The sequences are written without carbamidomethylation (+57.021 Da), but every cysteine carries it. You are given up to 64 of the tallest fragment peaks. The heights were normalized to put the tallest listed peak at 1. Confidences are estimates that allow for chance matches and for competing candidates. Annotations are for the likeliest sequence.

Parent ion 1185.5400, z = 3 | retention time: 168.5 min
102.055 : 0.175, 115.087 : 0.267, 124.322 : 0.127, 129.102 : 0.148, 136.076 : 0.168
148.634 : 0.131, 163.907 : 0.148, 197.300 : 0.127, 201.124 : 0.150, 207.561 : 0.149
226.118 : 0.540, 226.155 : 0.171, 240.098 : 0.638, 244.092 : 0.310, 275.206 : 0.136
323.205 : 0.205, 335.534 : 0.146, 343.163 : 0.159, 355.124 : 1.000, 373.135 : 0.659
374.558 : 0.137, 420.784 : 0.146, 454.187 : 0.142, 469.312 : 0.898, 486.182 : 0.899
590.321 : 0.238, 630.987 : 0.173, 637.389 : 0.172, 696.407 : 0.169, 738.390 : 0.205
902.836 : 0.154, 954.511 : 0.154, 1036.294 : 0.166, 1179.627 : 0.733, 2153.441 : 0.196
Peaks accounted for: 102.055 = imm. E, 129.102 = y1-H2O, 136.076 = imm. Y, 244.092 = b2, 275.206 = y2, 323.205 = internal PPK, 355.124 = b3-NH3, 373.135 = internal EQD, 469.312 = y4, 590.321 = y11²⁺, 637.389 = y6, 738.390 = y14²⁺, 954.511 = y9, 1179.627 = y11
Peptide: (+43.01)-AEQDVENDLLDYDEEEEPQAPQESTPAPPKK
Assignment confidence: toss-up
Next best: none in contention

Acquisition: Sample source (organism): Homo sapiens. The proteins had been digested by trypsin. Acquired with HCD fragmentation.